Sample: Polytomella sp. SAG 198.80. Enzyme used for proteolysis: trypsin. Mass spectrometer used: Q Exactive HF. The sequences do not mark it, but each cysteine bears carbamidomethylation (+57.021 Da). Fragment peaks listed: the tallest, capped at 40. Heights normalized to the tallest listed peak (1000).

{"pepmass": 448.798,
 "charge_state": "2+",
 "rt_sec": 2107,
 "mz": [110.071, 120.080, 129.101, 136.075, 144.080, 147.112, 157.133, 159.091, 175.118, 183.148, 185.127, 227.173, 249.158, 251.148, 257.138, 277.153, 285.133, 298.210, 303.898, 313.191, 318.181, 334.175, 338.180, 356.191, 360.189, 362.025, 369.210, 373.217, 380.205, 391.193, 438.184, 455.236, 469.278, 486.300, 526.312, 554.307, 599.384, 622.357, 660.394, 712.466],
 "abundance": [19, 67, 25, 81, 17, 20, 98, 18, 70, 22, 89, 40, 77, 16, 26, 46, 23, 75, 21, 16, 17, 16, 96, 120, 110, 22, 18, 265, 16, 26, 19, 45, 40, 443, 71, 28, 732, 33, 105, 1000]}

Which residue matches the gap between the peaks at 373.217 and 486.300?
Measured gap 113.083 versus residue mass 113.084: a match to leucine or isoleucine (L/I).

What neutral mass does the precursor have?
895.581 Da, found by subtracting 1.00728 from the m/z and multiplying the difference by 2.

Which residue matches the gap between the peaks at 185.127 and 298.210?
A gap of 113.083 fits leucine or isoleucine (L/I), residue mass 113.084.

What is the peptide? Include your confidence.
ALLLLPTR
Est. probability: 99%

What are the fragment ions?
712.466 y6; 599.384 y5; 486.300 y4; 373.217 y3; 356.191 y3-NH3; 157.133 a2; 185.127 b2; 298.210 b3; 175.118 y1; 227.173 internal LL; 469.278 y4-NH3

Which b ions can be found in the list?
b2 and b3.

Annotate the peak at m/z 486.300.
Ion: y4. m/z: 486.300. Corresponds to the last 4 residues (LPTR), charge 1+.

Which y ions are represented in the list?
y1, y3, y4, y5 and y6.